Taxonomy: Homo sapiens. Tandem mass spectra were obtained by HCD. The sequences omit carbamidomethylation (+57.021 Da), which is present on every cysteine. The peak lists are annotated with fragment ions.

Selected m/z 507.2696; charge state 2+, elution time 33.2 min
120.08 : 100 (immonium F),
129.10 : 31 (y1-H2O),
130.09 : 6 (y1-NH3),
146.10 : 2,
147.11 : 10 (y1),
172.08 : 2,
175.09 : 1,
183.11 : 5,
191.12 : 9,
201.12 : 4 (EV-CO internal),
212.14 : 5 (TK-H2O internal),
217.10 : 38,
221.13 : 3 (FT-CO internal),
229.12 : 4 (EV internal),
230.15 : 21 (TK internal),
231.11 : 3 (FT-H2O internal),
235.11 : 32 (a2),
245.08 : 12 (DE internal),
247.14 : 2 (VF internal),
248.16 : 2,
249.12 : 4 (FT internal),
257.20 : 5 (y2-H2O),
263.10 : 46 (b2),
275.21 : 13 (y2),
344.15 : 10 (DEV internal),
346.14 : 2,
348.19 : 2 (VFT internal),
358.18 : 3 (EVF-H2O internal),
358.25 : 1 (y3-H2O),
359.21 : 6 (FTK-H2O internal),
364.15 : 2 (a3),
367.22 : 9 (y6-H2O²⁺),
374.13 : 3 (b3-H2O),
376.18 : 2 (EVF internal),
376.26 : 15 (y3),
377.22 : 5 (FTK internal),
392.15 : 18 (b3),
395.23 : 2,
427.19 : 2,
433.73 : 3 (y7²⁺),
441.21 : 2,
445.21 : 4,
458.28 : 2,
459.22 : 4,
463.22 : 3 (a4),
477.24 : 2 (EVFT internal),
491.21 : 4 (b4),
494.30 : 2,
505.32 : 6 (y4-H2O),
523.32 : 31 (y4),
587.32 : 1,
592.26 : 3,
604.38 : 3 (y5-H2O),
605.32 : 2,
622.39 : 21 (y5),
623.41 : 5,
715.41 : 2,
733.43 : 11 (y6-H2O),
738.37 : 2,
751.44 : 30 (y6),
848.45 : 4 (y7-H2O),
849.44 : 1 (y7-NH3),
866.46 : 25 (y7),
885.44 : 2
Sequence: FDEVFTKK, probability 99%
Modifications: none
Mass error: +1.7 ppm
Explained intensity: 85%
Bonds covered: 7 of 7
Protein: Coiled-coil domain-containing protein 117 (CCDC117, Q8IWD4)
Species: Homo sapiens
Neutral mass: 1012.525 Da